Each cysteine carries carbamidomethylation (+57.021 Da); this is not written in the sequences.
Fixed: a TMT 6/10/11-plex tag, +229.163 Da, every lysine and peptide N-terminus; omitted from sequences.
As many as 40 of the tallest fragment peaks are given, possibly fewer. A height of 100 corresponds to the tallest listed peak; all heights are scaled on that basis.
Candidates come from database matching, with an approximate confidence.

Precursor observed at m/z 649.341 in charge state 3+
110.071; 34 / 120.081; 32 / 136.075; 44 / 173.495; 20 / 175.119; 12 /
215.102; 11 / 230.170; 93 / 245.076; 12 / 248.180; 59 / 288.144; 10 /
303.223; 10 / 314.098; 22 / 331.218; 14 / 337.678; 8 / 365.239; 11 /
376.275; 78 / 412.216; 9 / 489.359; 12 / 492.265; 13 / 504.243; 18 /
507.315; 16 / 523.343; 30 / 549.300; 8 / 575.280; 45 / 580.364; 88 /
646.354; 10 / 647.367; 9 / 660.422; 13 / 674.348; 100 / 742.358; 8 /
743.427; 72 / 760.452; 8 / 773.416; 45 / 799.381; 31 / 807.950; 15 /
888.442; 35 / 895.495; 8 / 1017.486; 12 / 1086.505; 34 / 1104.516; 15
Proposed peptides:
#1 NCAVVDESVYGFK (99%)
Modified residues: only the fixed ones | Molecular formula: C81[13C]8H138N18[15N]2O26S | Calculated monoisotopic mass: 1945.0021 Da | Intensity explained: 69% | Bonds covered: 11 of 12 | Measured neutral mass: 1945.001 Da
Peak identities: 120.081 (immonium F) | 136.075 (immonium Y) | 215.102 (int(VD)) | 230.170 (tag ion) | 245.076 (int(DE)) | 376.275 (y1) | 504.243 (b2) | 523.343 (y2) | 575.280 (b3) | 580.364 (y3) | 646.354 (a4) | 674.348 (b4) | 743.427 (y4) | 773.416 (b5) | 888.442 (b6) | 1017.486 (b7) | 1086.505 (b8-H2O) | 1104.516 (b8)

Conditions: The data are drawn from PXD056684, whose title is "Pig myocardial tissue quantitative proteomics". The specimen is from Sus scrofa domesticus. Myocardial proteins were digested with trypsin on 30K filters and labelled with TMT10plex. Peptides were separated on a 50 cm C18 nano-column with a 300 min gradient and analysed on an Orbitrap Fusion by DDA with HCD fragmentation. Conditions of this sample: strain: Large White; material: myocardial tissue. The digesting enzyme was trypsin. Instrument = Orbitrap Fusion; fragmentation = HCD.